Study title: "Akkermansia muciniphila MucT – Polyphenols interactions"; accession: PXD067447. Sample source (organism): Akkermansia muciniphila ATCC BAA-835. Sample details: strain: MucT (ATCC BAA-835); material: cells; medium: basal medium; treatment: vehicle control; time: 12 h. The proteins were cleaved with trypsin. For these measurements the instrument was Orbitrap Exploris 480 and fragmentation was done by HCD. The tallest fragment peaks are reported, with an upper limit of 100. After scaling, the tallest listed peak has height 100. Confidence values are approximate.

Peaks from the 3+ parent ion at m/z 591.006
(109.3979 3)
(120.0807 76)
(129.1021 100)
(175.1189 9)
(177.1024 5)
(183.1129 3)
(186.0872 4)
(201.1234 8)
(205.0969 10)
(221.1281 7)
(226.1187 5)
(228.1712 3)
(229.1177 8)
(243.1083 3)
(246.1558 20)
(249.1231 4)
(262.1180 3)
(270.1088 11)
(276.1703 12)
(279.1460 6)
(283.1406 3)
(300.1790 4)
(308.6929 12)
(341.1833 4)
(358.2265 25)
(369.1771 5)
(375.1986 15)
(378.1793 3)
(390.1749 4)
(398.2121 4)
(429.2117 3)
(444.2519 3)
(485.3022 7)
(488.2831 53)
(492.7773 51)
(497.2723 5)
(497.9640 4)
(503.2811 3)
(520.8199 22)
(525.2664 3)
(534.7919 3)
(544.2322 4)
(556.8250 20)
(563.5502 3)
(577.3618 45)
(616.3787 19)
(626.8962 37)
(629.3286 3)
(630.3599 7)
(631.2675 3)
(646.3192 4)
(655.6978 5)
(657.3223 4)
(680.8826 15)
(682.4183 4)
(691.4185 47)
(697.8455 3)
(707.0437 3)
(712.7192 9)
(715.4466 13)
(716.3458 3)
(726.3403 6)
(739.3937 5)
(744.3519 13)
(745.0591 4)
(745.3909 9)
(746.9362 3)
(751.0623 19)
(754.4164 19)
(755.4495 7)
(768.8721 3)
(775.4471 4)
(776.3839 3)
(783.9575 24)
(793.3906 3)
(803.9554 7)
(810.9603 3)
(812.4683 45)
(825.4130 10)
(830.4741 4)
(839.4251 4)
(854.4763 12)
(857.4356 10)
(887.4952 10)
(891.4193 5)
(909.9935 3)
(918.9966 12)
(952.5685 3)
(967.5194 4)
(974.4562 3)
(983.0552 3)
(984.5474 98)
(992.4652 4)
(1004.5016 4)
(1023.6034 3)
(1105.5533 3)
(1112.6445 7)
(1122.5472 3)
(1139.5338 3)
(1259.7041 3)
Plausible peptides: {"FGGQEVIAGNIIIRQR": "99%"}
Modified residues: none | Chemical formula: C78H131N25O22 | Monoisotopic mass: 1769.9901 Da | Share of listed intensity explained: 31% | Bonds covered: 9 of 15 | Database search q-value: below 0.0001 | Protein match: Large ribosomal subunit protein bL27 (rpmA, B2UNV3) | Species: Akkermansia muciniphila | Measured neutral mass: 1769.996 Da | Order not shown by the fragments: G9-Q15
Identified fragments: 175.1189 [y1], 485.3022 [y8++], 520.8199 [y9++], 577.3618 [y10++], 626.8962 [y11++], 691.4185 [y12++], 755.4495 [y13++], 783.9575 [y14++], 812.4683 [y15++], 205.0969 [b2], 262.1180 [b3], 390.1749 [b4], 952.5685 [y8-NH3], 1023.6034 [y9-NH3], 682.4183 [y12-H2O++], 746.9362 [y13-NH3++], 775.4471 [y14-NH3++], 803.9554 [y15-NH3++], 177.1024 [a2], 243.1083 [internal GGQ], 120.0807 [F immonium]
Another precursor seems to contribute: IDGNKESLFTFKPGDVKLEAR [z=4] - 229.1177 [b2], 246.1558 [y2], 375.1986 [y3], 488.2831 [y4], 616.3787 [y5], 657.3223 [b6], 715.4466 [y6], 744.3519 [b7], 830.4741 [y7], 857.4356 [b8], 887.4952 [y8], 984.5474 [y9], 1004.5016 [b9], 1105.5533 [b10], 1112.6445 [y10], 1259.7041 [y11]